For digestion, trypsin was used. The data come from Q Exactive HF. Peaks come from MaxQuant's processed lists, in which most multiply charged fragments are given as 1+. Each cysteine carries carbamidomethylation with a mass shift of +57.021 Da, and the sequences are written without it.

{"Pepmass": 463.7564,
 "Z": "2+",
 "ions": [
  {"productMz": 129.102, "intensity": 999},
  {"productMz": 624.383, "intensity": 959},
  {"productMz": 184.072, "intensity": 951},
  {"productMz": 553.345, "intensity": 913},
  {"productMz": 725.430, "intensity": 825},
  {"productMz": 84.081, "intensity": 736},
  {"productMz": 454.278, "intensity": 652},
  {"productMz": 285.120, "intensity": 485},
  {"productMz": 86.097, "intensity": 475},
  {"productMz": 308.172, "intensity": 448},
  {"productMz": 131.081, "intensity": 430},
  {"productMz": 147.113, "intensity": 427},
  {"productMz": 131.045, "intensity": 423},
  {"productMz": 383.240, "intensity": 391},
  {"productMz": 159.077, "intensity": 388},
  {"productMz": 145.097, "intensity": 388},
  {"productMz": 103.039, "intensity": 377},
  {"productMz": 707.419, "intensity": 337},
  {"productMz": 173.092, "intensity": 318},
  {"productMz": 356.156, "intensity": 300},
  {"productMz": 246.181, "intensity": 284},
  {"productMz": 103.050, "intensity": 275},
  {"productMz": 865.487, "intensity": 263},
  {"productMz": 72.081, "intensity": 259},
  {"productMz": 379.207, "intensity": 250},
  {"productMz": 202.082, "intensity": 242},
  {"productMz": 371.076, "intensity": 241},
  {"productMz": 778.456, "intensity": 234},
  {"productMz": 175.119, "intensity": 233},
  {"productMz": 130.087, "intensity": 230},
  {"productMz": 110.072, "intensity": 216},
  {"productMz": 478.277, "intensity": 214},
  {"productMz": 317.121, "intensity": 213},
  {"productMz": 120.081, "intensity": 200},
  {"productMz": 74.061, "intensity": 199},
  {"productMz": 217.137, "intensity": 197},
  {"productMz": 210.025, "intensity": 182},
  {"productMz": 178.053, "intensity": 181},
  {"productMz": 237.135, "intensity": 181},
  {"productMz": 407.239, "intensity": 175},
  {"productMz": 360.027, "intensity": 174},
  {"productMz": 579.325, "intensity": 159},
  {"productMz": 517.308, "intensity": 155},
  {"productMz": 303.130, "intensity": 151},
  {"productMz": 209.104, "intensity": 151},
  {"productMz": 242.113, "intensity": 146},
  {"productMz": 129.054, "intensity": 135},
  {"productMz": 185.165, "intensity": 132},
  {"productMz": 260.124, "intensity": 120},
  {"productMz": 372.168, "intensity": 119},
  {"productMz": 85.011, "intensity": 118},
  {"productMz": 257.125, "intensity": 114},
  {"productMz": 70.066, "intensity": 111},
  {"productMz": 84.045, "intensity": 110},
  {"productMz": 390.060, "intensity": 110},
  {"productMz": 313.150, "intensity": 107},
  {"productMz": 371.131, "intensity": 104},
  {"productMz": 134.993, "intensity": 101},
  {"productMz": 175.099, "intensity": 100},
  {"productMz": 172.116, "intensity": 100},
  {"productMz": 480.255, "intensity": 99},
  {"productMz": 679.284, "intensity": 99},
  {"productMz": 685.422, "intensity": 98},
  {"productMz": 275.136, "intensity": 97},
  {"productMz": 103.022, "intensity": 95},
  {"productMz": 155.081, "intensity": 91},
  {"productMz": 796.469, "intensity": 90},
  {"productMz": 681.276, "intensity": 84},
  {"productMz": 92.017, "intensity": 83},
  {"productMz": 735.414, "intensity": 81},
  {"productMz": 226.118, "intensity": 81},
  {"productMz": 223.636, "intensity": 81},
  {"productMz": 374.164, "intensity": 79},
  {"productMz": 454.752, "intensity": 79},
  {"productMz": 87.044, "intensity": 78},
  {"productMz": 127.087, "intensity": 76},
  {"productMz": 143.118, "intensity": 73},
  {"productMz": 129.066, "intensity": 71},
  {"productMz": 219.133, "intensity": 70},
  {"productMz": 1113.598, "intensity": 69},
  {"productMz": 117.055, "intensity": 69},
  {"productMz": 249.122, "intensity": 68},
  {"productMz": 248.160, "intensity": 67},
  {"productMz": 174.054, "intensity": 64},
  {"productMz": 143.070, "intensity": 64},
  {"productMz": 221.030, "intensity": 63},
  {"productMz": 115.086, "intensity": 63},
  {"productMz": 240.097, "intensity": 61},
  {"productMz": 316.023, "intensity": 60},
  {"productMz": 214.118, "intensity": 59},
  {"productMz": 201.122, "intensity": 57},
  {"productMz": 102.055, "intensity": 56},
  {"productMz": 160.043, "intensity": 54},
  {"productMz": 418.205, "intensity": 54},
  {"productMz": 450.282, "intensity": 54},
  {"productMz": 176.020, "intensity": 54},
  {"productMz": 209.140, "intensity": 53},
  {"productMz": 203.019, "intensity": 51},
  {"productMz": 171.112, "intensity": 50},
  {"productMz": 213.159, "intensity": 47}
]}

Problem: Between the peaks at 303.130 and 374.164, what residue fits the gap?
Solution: The peaks are 71.034 apart, matching alanine (A) with residue mass 71.037.

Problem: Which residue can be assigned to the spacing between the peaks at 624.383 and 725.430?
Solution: Subtraction gives 101.047, which matches the residue mass of threonine (T) (101.048).

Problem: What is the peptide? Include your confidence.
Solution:
#1 [Carbamyl]-SATAVAHVK 0.90

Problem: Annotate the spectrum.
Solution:
imm. V	72.081
imm. T	74.061
imm. K-NH3	84.081
a1	103.050
imm. H	110.072
y1-H2O	129.102
y1-NH3	130.087
b1	131.045
internal AV-CO	143.118
internal AT-CO	145.097
y1	147.113
internal AT-H2O	155.081
internal AV	171.112
internal AT	173.092
b2-H2O	184.072
b2	202.082
internal AH	209.104
internal HV-CO	209.140
internal HV	237.135
y2	246.181
a3	275.136
b3-H2O	285.120
b3	303.130
internal VAH	308.172
b4-H2O	356.156
b4	374.164
internal AVAH	379.207
y3	383.240
internal VAHV	407.239
y4	454.278
parent-H2O²⁺	454.752
y5	553.345
y6	624.383
y7-H2O	707.419
y7	725.430
y8-H2O	778.456
y8	796.469

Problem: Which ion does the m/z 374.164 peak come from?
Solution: Peak m/z 374.164 -> b4: the first 4 residues (SATA), charge 1+.